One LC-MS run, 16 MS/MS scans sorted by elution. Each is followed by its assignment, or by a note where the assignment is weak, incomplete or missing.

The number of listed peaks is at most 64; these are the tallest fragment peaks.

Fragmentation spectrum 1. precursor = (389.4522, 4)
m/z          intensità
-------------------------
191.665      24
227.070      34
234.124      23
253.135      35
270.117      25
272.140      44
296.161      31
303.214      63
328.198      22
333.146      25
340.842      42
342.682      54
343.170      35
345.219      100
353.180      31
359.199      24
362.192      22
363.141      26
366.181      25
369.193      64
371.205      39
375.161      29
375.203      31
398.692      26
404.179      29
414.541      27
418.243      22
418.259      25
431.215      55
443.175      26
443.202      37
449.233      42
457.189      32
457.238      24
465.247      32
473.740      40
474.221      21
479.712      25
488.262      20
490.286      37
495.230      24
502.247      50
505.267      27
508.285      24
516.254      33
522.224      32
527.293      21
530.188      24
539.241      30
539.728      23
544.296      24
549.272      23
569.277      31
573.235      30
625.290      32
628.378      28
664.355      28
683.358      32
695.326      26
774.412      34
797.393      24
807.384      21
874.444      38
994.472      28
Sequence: (+57.02)-HHVLHDQNVDKR, long shot; HH(+57.02)VLHDQNVDKR, long shot; H(+57.02)HVLHDQNVDKR, long shot
Labelled peaks (first sequence):
303.214 → y_2
371.205 → y_6-H2O++
398.692 → b_6++
418.243 → y_3
431.215 → b_3
544.296 → b_4
569.277 → b_9++
874.444 → y_7
994.472 → y_8-NH3

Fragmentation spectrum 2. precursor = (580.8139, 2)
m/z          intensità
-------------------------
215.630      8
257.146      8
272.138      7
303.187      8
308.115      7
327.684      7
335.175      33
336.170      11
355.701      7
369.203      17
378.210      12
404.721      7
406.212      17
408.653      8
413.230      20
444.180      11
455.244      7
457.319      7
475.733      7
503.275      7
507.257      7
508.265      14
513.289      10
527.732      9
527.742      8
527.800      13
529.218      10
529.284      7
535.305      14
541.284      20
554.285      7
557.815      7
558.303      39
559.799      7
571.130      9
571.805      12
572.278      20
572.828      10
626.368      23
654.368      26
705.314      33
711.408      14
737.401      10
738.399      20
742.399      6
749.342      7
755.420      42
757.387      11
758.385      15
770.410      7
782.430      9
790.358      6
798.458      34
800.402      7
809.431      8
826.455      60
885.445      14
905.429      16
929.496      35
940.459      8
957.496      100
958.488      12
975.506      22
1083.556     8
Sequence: RQQQLTAMK(+57.02), long shot; RQQQLTAM(+57.02)K, long shot
Labelled peaks (first sequence):
327.684 → b_5++
335.175 → y_2
369.203 → b_6-H2O++
378.210 → b_6++
404.721 → b_7-H2O++
406.212 → y_3
413.230 → b_3
507.257 → y_4
513.289 → a_4
541.284 → b_4
571.805 → parent-H2O++
654.368 → b_5
737.401 → b_6-H2O
738.399 → b_6-NH3
755.420 → b_6
798.458 → a_7
809.431 → b_7-NH3
826.455 → b_7
929.496 → a_8
940.459 → b_8-NH3
957.496 → b_8

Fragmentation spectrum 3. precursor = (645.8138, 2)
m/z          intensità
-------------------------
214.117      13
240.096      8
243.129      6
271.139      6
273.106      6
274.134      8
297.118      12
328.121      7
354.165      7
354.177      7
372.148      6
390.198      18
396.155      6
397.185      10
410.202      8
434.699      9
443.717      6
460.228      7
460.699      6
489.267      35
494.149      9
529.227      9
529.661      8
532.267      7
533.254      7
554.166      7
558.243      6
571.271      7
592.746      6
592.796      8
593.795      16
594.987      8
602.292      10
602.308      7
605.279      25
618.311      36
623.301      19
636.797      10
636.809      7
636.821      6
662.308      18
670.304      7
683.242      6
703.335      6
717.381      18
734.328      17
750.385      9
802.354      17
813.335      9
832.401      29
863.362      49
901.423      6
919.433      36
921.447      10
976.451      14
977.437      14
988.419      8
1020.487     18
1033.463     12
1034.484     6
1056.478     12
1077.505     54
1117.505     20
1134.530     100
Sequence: (+57.02)-VGGTSDVEVNEK, very likely
Mods: carbamidomethylation on the N-terminus; Theoretical neutral mass: 1289.6099 Da; Precursor error: +2.4 ppm; Intensity explained: 47%
Labelled peaks:
214.117 → b_2
271.139 → b_3
354.177 → b_4-H2O
390.198 → y_3
460.228 → y_8++
489.267 → y_4
618.311 → y_5
636.809 → parent-H2O++
717.381 → y_6
802.354 → b_8
832.401 → y_7
901.423 → b_9
919.433 → y_8
1020.487 → y_9
1077.505 → y_10
1117.505 → y_11-NH3
1134.530 → y_11

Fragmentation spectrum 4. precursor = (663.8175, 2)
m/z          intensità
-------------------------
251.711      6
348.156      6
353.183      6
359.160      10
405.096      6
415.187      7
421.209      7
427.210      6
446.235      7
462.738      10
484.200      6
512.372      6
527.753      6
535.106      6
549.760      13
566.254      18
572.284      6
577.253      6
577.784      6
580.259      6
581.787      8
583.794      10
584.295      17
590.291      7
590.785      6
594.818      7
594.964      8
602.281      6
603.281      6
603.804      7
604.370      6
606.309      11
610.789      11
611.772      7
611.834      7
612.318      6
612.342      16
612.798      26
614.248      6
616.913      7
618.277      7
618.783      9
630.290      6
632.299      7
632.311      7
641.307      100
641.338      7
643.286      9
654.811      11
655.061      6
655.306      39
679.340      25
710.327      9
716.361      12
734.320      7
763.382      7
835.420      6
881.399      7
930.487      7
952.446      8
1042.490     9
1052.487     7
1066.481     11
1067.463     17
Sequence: DLEAHIDSANKN, near certain
Mods: none; Theoretical neutral mass: 1325.6212 Da; Precursor error: -0.5 ppm; Intensity explained: 23%; Specificity: one end was not made by the enzyme
Labelled peaks:
446.235 → y_4
549.760 → y_10++
566.254 → b_5
606.309 → y_11++
630.290 → y_6-H2O
654.811 → parent-H2O++
655.306 → parent-NH3++
679.340 → b_6
881.399 → b_8
952.446 → b_9
1066.481 → b_10

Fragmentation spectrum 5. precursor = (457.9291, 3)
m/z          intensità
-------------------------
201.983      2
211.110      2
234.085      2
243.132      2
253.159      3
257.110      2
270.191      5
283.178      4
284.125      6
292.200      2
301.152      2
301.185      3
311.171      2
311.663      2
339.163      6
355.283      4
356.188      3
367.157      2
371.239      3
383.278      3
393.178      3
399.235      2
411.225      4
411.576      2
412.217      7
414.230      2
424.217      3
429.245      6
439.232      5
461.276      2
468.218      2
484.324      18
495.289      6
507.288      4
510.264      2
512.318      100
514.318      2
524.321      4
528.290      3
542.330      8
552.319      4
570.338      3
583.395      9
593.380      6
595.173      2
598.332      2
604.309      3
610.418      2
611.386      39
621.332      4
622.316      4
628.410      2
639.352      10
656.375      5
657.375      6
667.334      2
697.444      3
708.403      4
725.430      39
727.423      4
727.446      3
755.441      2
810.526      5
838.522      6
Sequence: FRVLAENLAGPGK, long shot
Labelled peaks:
283.178 → y_3-H2O
301.185 → y_3
412.217 → y_5-NH3
429.245 → y_5
542.330 → y_6
570.338 → b_5-NH3
639.352 → y_7-NH3
656.375 → y_7

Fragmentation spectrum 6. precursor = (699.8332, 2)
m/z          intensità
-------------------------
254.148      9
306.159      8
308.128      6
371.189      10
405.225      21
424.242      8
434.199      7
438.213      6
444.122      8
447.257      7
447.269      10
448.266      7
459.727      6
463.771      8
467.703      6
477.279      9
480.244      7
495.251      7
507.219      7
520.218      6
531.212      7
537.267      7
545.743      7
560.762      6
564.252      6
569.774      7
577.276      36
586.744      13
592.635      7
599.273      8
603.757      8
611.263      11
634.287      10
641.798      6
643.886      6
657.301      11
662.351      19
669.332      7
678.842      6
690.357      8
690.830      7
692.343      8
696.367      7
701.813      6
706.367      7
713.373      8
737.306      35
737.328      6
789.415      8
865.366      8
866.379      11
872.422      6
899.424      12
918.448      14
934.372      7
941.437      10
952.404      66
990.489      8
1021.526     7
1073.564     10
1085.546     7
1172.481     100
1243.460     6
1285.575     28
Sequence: no peptide assigned

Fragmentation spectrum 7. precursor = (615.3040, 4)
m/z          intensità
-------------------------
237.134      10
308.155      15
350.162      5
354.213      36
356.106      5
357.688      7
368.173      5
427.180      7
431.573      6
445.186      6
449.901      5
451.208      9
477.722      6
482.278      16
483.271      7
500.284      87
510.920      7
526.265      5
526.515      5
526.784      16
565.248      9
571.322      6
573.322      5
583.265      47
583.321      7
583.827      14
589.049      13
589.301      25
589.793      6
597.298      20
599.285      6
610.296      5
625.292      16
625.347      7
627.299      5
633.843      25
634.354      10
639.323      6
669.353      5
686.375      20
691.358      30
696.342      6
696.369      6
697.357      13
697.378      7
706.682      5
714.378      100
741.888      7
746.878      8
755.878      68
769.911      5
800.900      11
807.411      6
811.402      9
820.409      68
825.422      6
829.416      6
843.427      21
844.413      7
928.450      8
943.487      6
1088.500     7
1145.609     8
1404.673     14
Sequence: not identified

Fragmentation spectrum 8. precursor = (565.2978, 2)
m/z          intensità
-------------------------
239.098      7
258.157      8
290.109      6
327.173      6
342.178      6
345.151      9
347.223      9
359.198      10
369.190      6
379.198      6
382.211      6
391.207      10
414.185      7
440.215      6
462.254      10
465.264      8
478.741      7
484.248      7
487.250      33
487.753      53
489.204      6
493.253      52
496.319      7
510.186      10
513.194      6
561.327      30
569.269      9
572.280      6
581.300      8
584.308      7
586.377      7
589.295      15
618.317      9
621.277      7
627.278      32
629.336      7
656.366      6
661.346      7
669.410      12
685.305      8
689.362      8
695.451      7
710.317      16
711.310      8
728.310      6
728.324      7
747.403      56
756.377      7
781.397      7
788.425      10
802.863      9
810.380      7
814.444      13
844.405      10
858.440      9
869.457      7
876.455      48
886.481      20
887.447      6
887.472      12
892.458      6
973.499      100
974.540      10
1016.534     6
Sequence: not identified

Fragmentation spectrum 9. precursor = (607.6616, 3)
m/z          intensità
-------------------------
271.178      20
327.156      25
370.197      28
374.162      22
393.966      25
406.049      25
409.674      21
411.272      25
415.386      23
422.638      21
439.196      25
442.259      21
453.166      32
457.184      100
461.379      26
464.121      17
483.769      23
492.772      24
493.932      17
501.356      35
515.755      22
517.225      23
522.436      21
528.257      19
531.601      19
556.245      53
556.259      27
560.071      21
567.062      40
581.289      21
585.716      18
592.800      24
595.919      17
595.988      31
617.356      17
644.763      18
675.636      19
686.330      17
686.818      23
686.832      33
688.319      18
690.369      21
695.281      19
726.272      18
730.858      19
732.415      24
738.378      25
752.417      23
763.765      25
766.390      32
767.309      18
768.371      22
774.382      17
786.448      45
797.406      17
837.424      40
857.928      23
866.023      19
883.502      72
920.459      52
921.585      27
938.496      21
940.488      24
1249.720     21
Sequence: (+57.02)-FDHVPLATPNGDVLIR, long shot; FDH(+57.02)VPLATPNGDVLIR, long shot
Labelled peaks (first sequence):
271.178 → y_2-NH3
327.156 → b_5++
442.259 → y_8++
457.184 → b_3
483.769 → y_9-H2O++
766.390 → b_6
786.448 → y_7
837.424 → b_7
883.502 → y_8
920.459 → b_8-H2O

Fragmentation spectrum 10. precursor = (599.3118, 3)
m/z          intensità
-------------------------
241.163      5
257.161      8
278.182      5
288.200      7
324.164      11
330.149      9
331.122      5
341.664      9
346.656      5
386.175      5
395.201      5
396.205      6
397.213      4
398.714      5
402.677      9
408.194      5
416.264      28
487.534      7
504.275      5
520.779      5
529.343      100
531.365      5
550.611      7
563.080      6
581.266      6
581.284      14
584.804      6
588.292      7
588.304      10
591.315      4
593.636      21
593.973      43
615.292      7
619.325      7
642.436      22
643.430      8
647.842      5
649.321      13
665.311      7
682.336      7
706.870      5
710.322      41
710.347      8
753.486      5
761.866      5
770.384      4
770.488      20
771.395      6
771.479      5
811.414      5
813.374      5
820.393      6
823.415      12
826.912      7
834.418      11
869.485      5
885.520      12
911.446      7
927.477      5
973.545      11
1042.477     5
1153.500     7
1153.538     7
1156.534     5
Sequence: SVHAWEISDQLLQIR at M+1, likely; SVHAWEISDQ(+0.98)LLQIR, long shot
Labelled peaks (first sequence):
288.200 → y_2
324.164 → b_3
346.656 → b_6-H2O++
395.201 → b_4
416.264 → y_3
529.343 → y_4
581.284 → b_5
642.436 → y_5
682.336 → a_6
710.322 → b_6
770.488 → y_6
823.415 → b_7
885.520 → y_7
1153.538 → b_10

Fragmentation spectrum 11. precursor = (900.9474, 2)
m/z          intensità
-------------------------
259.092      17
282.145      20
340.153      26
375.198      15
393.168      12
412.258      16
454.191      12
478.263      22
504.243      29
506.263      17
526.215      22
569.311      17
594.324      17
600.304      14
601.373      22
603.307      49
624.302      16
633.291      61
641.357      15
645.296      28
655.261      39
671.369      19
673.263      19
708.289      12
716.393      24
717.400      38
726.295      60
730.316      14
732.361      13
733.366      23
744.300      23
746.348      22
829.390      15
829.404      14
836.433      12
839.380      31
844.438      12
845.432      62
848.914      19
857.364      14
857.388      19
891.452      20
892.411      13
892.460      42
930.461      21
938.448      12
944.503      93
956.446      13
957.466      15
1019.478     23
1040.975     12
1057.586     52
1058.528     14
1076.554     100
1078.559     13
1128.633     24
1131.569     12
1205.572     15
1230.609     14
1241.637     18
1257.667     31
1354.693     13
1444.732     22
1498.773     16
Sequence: EEVGEEAIVELVE(+57.02)NGK, long shot; EEVGEEAIVELVENGK(+57.02), long shot
Labelled peaks (first sequence):
259.092 → b_2
340.153 → b_3-H2O
504.243 → y_4
526.215 → b_5-H2O
603.307 → y_5
655.261 → b_6-H2O
673.263 → b_6
716.393 → y_6
726.295 → b_7-H2O
744.300 → b_7
829.390 → a_8
836.433 → y_15++
839.380 → b_8-H2O
845.432 → y_7
857.388 → b_8
938.448 → b_9-H2O
944.503 → y_8
956.446 → b_9
1057.586 → y_9
1128.633 → y_10
1257.667 → y_11

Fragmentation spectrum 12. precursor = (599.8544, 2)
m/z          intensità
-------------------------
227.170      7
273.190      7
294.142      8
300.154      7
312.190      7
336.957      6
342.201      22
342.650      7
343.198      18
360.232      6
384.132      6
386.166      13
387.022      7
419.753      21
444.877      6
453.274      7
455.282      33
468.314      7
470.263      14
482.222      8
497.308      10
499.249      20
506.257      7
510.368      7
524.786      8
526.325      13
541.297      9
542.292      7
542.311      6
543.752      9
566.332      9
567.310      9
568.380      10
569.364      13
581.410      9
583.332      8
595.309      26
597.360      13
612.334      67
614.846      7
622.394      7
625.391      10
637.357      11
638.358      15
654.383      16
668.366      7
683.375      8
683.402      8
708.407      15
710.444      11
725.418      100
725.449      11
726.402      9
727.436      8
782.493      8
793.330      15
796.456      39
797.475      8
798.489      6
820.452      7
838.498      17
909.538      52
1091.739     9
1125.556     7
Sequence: IAAQDLLLAVAT, very likely
Mods: none; Theoretical neutral mass: 1197.6969 Da; Precursor error: -2.2 ppm; Intensity explained: 46%; Specificity: one end was not made by the enzyme
Labelled peaks:
342.201 → internal DLL
343.198 → y_4-H2O
386.166 → internal AAQD
455.282 → internal DLLL
470.263 → internal QDLL
482.222 → b_5-NH3
499.249 → b_5
569.364 → y_6-H2O
595.309 → b_6-NH3
612.334 → b_6
725.418 → b_7
797.475 → y_8-H2O
838.498 → b_8
909.538 → b_9

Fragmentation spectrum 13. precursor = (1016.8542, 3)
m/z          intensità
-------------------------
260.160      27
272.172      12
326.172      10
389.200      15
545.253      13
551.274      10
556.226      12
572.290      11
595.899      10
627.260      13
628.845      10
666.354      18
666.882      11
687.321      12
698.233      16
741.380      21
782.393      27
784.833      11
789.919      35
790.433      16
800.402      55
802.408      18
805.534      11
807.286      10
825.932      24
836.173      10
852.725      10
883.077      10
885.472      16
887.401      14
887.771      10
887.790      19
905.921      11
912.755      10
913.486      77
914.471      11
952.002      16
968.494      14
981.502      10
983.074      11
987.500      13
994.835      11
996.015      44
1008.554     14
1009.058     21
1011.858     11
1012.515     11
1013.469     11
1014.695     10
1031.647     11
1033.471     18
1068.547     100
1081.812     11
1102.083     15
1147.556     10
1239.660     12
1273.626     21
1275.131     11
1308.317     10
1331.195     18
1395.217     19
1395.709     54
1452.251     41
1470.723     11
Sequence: LSELEDLLPSRPEVPNIIGETEEVELQ, very likely
Mods: none; Theoretical neutral mass: 3047.5550 Da; Precursor error: -4.7 ppm; Intensity explained: 46%; Specificity: one end was not made by the enzyme
Labelled peaks:
260.160 → y_2
326.172 → internal PEV
389.200 → y_3
572.290 → b_5
666.354 → internal PSRPEV
687.321 → b_6
782.393 → b_7-H2O
789.919 → b_14++
800.402 → b_7
913.486 → b_8
952.002 → b_17++
1008.554 → b_18++
1009.058 → b_18++ iso1
1033.471 → y_9
1068.547 → y_19++
1395.217 → b_25++
1395.709 → b_25++ iso1
1470.723 → y_13

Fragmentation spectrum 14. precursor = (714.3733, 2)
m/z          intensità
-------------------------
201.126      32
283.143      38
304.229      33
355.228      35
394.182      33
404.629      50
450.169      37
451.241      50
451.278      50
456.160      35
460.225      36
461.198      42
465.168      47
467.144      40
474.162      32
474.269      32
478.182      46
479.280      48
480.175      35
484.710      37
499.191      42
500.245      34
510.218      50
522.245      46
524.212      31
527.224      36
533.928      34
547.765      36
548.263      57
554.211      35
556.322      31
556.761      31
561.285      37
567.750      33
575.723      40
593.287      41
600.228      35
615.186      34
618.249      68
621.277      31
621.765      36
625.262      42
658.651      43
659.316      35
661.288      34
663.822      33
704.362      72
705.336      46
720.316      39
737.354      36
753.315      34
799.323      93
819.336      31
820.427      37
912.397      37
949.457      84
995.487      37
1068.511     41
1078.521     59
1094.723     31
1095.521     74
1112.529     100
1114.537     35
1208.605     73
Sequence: SLIFDQSGTYLAL, toss-up
Labelled peaks:
201.126 → b_2
479.280 → y_4
704.362 → b_6
949.457 → b_9
1095.521 → b_10-NH3
1112.529 → b_10
1114.537 → y_10
1208.605 → b_11-NH3

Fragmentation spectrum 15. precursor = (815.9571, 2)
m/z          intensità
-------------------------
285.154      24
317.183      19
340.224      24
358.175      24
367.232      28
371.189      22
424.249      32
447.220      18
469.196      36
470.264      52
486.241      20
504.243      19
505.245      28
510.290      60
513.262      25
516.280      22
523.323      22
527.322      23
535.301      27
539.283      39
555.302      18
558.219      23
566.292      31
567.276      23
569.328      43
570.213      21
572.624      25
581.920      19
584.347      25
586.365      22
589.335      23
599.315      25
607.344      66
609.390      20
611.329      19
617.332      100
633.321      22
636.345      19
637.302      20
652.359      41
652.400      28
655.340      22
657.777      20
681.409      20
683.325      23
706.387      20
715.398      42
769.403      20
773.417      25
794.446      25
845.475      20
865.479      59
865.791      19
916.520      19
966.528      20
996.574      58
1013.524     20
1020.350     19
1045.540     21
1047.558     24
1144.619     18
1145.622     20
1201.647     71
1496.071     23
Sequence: LGLSYTPLAEVGLNAL, very likely
Mods: none; Theoretical neutral mass: 1629.8978 Da; Precursor error: +1.1 ppm; Intensity explained: 35%; Specificity: one end was not made by the enzyme
Labelled peaks:
285.154 → internal GLN
317.183 → y_3
470.264 → y_5-NH3
510.290 → internal PLAEV
516.280 → b_5-H2O
569.328 → y_6-NH3
586.365 → y_6
617.332 → b_6-H2O
715.398 → y_7
769.403 → y_8-NH3
845.475 → b_8
916.520 → b_9
996.574 → y_10
1045.540 → b_10
1144.619 → b_11
1145.622 → b_11 iso1
1201.647 → b_12

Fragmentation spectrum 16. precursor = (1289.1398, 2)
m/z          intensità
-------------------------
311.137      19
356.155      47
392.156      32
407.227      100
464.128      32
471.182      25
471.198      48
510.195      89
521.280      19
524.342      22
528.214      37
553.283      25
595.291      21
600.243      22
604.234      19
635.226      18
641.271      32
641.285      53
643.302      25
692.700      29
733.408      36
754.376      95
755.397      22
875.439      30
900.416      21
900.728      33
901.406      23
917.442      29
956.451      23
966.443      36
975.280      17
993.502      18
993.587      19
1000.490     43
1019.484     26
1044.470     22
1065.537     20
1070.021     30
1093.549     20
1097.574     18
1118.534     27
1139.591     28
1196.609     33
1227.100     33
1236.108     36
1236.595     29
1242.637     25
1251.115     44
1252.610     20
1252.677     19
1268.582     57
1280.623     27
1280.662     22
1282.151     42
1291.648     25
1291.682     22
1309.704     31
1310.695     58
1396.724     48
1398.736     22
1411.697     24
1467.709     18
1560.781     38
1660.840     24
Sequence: (+57.02)-YYSGLIYTYSGLFC(+57.02)VVINPYK, likely
Labelled peaks:
356.155 → a_2
407.227 → y_3
471.182 → b_3
510.195 → b_4-H2O
521.280 → y_4
528.214 → b_4
641.285 → b_5
754.376 → b_6
917.442 → b_7
1000.490 → b_8-H2O
1097.574 → y_19++
1139.591 → y_9
1252.677 → y_10
1268.582 → b_10
1280.623 → parent-NH3++
1309.704 → y_11
1396.724 → y_12
1660.840 → y_14

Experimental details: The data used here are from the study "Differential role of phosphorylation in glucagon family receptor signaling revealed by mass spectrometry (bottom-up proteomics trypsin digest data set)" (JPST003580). Species sampled: Homo sapiens. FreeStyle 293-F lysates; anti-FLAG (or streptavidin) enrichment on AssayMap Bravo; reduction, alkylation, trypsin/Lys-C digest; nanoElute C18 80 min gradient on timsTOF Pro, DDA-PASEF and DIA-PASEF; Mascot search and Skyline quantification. The sample: strain: FreeStyle 293-F; material: cells; treatment: glucagon (1-29); dose: 1 µM; time: 10 min. Proteins were cut into peptides with trypsin.